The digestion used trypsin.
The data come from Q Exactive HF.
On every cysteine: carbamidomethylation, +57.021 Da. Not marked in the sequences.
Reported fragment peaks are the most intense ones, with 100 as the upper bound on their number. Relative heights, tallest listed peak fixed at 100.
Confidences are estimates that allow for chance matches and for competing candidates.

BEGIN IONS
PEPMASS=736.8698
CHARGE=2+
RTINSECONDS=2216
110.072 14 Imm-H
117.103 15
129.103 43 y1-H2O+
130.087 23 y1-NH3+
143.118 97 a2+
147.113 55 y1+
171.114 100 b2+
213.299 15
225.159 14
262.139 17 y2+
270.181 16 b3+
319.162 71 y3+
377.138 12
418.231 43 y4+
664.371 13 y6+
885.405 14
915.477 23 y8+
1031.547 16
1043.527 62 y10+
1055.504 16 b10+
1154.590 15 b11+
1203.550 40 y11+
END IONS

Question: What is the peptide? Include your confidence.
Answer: GIVCGAHNFVVGDK
Confidence: very strong, 99%
Close rivals: n/a